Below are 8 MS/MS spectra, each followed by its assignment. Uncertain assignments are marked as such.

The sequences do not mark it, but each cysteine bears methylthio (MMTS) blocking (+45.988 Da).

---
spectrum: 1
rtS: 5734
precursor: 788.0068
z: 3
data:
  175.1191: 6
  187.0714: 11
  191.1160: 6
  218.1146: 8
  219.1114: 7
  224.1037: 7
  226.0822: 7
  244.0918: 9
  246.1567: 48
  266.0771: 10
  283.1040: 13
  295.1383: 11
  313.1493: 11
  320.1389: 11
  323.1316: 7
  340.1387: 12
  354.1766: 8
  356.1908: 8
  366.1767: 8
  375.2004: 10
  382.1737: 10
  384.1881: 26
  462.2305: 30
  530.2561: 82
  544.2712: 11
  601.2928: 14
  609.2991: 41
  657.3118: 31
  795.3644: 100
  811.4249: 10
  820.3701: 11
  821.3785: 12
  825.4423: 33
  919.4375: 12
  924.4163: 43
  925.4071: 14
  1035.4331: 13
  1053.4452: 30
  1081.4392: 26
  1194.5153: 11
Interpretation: AFVHW[Oxidation]YVGEGM[Oxidation]EEGEFSEAR
Probability: 70%
Could also be: AFVH[Oxidation]WYVGEGM[Oxidation]EEGEFSEAR [5%]
Peaks accounted for, assuming the first:
ion	m/z
y1 +R	175.12
y2 +A	246.16
y3 +E	375.20
y4 +S	462.23
y5 +F	609.30
y7 +GE	795.36
y8 +E	924.42
y9 +E	1053.45
b2 +AF	219.11
b5 +VHW[Oxidation]	657.31
b6 +Y	820.37
b7 +V	919.44
y9-H2O	1035.43
a2	191.12
internal GE	187.07
internal GEG-H2O	226.08
internal GEG	244.09
internal HW[Oxidation]	340.14

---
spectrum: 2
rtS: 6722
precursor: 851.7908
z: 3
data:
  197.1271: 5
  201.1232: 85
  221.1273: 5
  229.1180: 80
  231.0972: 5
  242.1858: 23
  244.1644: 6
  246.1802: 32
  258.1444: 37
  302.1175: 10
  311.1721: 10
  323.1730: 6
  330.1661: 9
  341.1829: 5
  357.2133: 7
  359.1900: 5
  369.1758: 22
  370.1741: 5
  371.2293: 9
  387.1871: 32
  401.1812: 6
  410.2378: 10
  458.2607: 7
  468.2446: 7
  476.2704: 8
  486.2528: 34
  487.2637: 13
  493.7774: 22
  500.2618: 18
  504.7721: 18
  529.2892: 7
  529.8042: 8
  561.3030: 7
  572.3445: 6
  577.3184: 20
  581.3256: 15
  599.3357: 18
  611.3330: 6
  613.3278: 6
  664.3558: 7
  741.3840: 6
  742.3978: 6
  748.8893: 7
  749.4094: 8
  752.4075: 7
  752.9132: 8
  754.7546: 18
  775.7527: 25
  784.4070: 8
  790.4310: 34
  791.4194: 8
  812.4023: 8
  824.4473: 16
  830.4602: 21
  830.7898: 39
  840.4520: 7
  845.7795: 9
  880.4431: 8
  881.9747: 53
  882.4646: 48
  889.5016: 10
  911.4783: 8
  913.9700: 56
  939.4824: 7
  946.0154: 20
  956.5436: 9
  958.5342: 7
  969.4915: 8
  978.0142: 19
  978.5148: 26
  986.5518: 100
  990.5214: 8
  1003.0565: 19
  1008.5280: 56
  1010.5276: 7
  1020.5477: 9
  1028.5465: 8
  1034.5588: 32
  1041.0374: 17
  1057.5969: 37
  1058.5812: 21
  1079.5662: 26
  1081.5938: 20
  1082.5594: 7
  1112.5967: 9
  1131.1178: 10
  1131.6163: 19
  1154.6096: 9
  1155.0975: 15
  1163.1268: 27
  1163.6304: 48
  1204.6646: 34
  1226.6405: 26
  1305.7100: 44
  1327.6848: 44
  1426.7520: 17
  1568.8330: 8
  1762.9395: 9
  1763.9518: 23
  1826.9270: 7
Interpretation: unassigned

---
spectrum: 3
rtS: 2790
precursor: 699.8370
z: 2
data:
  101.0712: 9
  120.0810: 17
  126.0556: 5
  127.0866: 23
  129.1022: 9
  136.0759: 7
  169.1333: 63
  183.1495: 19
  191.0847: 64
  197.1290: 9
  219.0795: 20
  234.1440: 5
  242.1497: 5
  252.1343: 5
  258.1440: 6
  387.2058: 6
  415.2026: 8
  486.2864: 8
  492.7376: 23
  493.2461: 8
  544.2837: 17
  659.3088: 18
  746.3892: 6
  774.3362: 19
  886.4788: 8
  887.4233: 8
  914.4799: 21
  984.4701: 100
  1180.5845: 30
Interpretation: M[Oxidation]APVPLDDSNRPA
Probability: 99%
Calculated monoisotopic mass: 1397.6609 Da | Mass error: -1.0 ppm | Cleavages seen: 6 of 12 | Source protein: Bcl-2-associated transcription factor 1 (BCLAF1, Q9NYF8) | Location: 551-563
Peaks accounted for:
ion	m/z
y5	544.28
y6 +D	659.31
y7 +D	774.34
y8 +L	887.42
y9 +P	984.47
y9++	492.74
y11 +PV	1180.58
b2 +M[Oxidation]A	219.08
b4 +PV	415.20
b3-CH4SO	252.13
a2	191.08
a4	387.21
internal PV-CO	169.13
internal PV	197.13

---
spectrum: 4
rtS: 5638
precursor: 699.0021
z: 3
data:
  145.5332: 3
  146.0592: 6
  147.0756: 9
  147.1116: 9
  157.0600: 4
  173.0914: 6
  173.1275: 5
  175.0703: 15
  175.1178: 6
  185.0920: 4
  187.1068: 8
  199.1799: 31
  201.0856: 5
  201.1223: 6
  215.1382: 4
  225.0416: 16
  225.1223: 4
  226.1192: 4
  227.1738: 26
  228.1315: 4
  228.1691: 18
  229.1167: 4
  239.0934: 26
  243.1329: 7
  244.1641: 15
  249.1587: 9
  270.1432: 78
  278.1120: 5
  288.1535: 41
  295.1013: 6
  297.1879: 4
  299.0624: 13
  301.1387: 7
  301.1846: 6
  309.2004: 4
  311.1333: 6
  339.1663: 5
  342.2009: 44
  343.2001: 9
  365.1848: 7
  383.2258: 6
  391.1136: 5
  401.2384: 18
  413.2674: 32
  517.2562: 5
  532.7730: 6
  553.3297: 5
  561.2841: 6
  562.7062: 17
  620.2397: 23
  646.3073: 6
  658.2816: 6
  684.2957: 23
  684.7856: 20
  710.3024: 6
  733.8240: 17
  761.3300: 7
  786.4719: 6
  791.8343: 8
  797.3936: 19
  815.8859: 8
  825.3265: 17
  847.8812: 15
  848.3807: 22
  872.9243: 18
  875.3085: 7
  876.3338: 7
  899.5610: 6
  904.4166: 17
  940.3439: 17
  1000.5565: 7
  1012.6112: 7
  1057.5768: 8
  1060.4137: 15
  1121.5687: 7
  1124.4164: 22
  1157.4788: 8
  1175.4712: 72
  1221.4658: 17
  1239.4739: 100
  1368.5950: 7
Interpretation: SSILLDVKPW[Oxidation]DDETDM[Oxidation]AK
Probability: 70%
Peaks accounted for:
ion	m/z
y1 +K	147.11
y3 +M[Oxidation]A	365.18
y6 +ETD	710.30
y7 +D	825.33
y8 +D	940.34
y10 +PW[Oxidation]	1239.47
y10++	620.24
y11++ +K	684.30
y12++ +V	733.82
y14++ +LD	847.88
y15++ +L	904.42
b2 +SS	175.07
b3 +I	288.15
b4 +L	401.24
y2-NH3	201.12
y3-CH4SO	301.18
y5-CH4SO	517.26
y7-CH4SO	761.33
y9-H2O	1124.42
y9-H2O++	562.71
y10-CH4SO	1175.47
y10-H2O	1221.47
b2-H2O	157.06
b3-H2O	270.14
b4-H2O	383.23
a2	147.08
internal IL-CO	199.18
internal IL	227.17
internal VK	228.17
internal LD	229.12
internal LLD	342.20
y14++ M+1	848.38

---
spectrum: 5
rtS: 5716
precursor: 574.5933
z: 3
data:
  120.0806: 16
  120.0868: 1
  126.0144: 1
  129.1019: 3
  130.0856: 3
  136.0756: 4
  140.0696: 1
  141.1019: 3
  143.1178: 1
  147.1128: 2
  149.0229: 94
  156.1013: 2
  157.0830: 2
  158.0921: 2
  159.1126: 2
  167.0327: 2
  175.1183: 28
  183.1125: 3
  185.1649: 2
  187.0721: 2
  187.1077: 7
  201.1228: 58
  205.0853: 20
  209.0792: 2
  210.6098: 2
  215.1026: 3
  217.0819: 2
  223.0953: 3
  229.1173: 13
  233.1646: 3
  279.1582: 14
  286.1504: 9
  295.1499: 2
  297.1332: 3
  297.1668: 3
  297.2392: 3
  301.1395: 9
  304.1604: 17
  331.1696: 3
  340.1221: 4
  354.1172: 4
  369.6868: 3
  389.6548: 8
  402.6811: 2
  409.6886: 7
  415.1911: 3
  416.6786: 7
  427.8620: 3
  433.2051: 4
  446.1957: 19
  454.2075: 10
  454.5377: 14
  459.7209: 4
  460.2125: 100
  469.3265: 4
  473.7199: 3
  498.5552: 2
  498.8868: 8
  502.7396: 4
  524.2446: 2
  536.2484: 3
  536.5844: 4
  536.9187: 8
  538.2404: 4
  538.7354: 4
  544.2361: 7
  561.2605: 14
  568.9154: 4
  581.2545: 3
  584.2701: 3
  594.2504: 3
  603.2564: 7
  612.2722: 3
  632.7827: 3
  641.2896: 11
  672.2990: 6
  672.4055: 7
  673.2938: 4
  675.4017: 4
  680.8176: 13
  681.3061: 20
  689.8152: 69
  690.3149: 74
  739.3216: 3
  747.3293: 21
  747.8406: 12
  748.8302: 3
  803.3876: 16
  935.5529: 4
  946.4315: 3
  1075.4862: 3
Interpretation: unidentified

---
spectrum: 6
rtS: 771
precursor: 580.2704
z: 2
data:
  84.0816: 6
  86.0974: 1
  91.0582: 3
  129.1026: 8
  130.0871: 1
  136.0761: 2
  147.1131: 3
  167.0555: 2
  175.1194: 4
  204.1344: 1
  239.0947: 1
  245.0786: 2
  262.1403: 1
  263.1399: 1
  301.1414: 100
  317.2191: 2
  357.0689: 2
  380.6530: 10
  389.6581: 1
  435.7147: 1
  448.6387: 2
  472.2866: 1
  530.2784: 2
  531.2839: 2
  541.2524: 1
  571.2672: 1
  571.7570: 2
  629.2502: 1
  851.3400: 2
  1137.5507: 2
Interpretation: unidentified

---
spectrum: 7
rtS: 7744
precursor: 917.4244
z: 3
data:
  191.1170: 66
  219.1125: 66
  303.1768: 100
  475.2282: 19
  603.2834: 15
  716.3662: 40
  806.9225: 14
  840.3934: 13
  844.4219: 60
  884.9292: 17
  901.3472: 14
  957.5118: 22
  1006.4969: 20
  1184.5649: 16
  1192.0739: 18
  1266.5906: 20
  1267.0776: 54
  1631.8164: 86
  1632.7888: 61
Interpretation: FACN[Deamidated]GTVIEHPEYGEVIQLQGDQR
Probability: 90%
Calculated monoisotopic mass: 2749.2476 Da | Mass error: +1.4 ppm | Cleavages seen: 10 of 23
Peaks accounted for:
ion	m/z
y2 +QR	303.18
y4 +GD	475.23
y5 +Q	603.28
y6 +L	716.37
y7 +Q	844.42
y8 +I	957.51
y14	1631.82
y15++ +H	884.93
y21++	1192.07
y22++ +C	1266.59
b2 +FA	219.11
a2	191.12

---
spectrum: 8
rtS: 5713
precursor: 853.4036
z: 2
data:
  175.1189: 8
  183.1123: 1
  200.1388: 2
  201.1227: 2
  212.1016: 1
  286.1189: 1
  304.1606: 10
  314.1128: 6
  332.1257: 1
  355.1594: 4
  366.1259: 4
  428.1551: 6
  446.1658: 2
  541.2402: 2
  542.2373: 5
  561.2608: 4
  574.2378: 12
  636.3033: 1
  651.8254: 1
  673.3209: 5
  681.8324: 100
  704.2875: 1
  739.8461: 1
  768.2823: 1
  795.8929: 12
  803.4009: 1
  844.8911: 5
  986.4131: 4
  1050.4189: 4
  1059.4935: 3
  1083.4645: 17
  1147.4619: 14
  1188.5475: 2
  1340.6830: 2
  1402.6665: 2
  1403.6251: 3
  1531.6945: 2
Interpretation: DLDPNNVIIEQEER plus a sodium ion in place of a proton (+21.982 Da), site not determined
Probability: 40%
Peaks accounted for:
ion	m/z
y1 +R	175.12
y2 +E	304.16
y4 +QE	561.26
y6 +IE	803.40
y11	1340.68
b3 +D[Cation:Na]LD	366.13
b12	1402.67
b13 +E	1531.69
precursor-NH3++	844.89

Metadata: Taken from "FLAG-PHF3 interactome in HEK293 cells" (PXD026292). Species of origin: Homo sapiens. Recorded for this sample: strain: HEK293T; material: cells (anti-FLAG immunoprecipitate); time: 48 h after transfection; extract: glycine eluate, trypsin digest. The digesting enzyme was trypsin. Fragmentation by HCD; spectra measured on Q Exactive.